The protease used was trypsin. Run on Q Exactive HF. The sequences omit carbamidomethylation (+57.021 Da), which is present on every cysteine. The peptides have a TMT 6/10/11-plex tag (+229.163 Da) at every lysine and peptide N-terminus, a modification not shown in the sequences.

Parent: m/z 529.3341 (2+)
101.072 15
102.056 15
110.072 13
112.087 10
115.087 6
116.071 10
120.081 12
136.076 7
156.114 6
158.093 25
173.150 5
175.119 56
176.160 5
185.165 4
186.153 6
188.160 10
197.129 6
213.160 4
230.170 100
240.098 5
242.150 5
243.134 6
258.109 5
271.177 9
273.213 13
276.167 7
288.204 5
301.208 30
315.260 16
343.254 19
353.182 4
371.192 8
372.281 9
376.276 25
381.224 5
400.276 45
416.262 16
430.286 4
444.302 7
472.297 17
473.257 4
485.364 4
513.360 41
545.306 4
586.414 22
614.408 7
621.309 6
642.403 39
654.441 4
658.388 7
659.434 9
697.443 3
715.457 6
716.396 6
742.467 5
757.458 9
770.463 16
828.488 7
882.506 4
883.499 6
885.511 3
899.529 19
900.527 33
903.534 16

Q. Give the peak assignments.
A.
101.072 → immonium Q
102.056 → immonium E
112.087 → immonium R-NH3
158.093 → y1-NH3
175.119 → y1
230.170 → tag ion
271.177 → y2-NH3
273.213 → a1
288.204 → y2
301.208 → b1
353.182 → LEQ-H2O internal
371.192 → LEQ internal
372.281 → a2
400.276 → b2
416.262 → y3
485.364 → a3
513.360 → b3
545.306 → y4
614.408 → a4
642.403 → b4
658.388 → y5
742.467 → a5
757.458 → y6
770.463 → b5

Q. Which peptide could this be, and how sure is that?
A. AVLEQLR
Certainty: confident, 99%

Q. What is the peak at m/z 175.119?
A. The signal at m/z 175.119 corresponds to y1, namely the last residue (R), charge 1+.

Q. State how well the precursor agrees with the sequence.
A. The mass error is +4.0 ppm, as the calculated m/z is 529.3320.

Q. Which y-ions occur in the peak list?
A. y1, y2, y3, y4, y5 and y6.

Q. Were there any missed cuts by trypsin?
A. Missed cleavages: none.